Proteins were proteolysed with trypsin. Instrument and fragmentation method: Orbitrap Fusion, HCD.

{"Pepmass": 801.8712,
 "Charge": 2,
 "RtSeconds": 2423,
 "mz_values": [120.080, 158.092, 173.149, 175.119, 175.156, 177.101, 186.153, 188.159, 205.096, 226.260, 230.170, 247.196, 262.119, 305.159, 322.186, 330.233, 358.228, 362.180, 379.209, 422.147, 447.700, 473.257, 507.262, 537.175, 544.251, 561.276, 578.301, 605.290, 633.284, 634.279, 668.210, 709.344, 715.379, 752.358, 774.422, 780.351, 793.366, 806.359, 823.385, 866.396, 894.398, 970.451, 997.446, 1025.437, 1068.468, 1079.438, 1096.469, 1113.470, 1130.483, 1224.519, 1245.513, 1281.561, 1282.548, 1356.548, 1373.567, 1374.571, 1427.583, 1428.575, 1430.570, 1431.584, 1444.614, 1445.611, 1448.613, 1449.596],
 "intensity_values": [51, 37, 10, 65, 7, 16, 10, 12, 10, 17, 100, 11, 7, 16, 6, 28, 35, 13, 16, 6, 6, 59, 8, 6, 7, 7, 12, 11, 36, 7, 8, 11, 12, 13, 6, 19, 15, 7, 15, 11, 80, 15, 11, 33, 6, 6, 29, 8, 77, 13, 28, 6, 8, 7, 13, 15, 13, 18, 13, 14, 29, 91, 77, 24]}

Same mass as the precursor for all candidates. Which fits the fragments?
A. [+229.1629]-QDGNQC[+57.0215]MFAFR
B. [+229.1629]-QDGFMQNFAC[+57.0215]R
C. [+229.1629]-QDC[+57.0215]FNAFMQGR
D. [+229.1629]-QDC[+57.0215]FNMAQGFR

D = [+229.1629]-QDC[+57.0215]FNMAQGFR. b and y ions matched: 7 for A, 5 for B, 11 for C and 19 for D.

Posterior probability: 0.99
Assigned peaks: 120.080: imm. F; 158.092: y1-NH3; 175.119: y1; 177.101: int(GF-CO); 205.096: int(GF); 230.170: tag ion; 262.119: int(FN); 305.159: y2-NH3; 322.186: y2; 330.233: a1; 358.228: b1; 362.180: y3-NH3; 379.209: y3; 422.147: int(C[+57.0215]FN); 473.257: b2; 507.262: y4; 537.175: int(DC[+57.0215]FN); 561.276: y5-NH3; 578.301: y5; 605.290: a3; 633.284: b3; 709.344: y6; 752.358: a4; 780.351: b4; 793.366: precursor-NH3++; 806.359: y7-NH3; 823.385: y7; 866.396: a5; 894.398: b5; 970.451: y8; 997.446: a6; 1025.437: b6; 1079.438: b7-NH3; 1096.469: b7; 1113.470: y9-NH3; 1130.483: y9; 1224.519: b8; 1245.513: y10; 1281.561: b9